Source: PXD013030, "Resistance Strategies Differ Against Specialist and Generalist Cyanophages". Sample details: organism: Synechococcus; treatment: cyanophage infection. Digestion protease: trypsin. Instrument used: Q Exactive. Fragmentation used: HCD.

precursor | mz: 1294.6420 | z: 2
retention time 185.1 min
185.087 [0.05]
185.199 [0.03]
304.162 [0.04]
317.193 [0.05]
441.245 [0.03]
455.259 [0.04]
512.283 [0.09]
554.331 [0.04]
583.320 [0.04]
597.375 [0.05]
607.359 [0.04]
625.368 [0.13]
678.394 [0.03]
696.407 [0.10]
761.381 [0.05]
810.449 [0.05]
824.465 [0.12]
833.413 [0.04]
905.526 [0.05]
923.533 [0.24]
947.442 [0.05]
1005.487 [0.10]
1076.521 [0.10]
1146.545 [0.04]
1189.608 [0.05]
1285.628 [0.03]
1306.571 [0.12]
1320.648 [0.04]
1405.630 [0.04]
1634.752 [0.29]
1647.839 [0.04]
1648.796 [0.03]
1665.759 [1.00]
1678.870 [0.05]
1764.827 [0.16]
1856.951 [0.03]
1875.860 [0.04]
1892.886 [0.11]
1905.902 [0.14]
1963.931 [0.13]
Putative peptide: AALAGAGLAQVPYVC[Carbamidomethyl]AQADELSDAAR
Match confidence: 0.90
Modifications: carbamidomethylation on C15
Elemental formula: C110H178N32O38S
Theoretical neutral mass: 2587.2701 Da
Cleavages seen: 12 of 25
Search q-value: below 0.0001
Order not shown by the fragments: A1-A6, P12-Y13, A16-Q17, A18-D19, E20-D23, A24-R26
Peaks accounted for: y3 317.19; b6 455.26; b7 512.28; a8 597.38; b8-H2O 607.36; b8 625.37; b9-H2O 678.39; b9 696.41; y7 761.38; b10 824.47; b11-H2O 905.53; b11 923.53; y9 947.44; y11 1146.55; y12 1306.57; y13 1405.63; y15 1665.76; y16 1764.83; y17-NH3 1875.86; y17 1892.89; y18 1963.93